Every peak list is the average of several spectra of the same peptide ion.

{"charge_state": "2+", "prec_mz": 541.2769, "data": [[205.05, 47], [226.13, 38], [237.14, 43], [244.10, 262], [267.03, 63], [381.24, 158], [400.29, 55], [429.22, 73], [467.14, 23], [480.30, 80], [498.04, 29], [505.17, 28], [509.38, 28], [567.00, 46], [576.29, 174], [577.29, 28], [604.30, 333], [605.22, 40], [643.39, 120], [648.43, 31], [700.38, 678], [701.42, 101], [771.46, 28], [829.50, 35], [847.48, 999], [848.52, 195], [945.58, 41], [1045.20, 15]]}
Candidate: SFFGYVHPK
Posterior probability: 99%
Mods: none
Calculated monoisotopic mass: 1080.5393 Da
Bond coverage: 7 of 8
Organism: Escherichia coli
Stretches of unproven order: P8-K9
Annotated peaks:
226.13 y(2)-H2O
244.10 y(2)
381.24 y(3)
480.30 y(4)
498.04 y(8) 2+
643.39 y(5)
700.38 y(6)
829.50 y(7)-H2O
847.48 y(7)
848.52 y(7) isotope

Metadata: The sample was sourced from Escherichia coli. The method of fragmentation was HCD. Fragment masses are of low resolution, good to about 0.5 m/z.